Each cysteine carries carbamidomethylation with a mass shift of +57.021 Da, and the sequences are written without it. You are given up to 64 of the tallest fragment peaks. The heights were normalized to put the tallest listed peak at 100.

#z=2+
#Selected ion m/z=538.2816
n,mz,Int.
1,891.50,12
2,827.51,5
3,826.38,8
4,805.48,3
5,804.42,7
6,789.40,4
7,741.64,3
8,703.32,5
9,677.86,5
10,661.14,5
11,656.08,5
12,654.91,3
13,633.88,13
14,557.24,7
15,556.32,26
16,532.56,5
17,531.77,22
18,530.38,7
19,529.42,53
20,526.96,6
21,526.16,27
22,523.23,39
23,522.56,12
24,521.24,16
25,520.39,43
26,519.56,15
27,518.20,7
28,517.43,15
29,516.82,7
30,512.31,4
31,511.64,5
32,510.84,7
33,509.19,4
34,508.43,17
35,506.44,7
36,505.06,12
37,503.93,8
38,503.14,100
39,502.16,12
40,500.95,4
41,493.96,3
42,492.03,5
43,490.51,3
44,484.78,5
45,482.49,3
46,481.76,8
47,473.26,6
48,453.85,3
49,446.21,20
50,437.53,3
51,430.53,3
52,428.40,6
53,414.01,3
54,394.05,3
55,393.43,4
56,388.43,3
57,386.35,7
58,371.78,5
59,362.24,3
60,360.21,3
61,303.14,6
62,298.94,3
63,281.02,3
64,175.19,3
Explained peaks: 175.19 -> y1 +R, 360.21 -> y3 +NA, 556.32 -> y5 +PV, 703.32 -> y6 +M(ox), 804.42 -> y7 +T, 891.50 -> y8 +S, 446.21 -> y8++, 481.76 -> y9++ +A, 520.39 -> b5, 502.16 -> b5-H2O, 529.42 -> precursor-H2O++, 521.24 -> b5 M+1, 557.24 -> y5 M+1, 805.48 -> y7 M+1
Candidate peptides:
1. IASTM(ox)PVNAR [high, 99%]
Measured neutral mass: 1074.549 Da

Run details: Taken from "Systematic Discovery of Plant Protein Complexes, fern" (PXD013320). Derived from Ceratopteris richardii. The sample: run type: fraction series; material: frond extract; extract: native extract, size exclusion chromatography. Protein cleavage by trypsin. MS used: Orbitrap Fusion. Fragment m/z values are accurate only to about 0.5.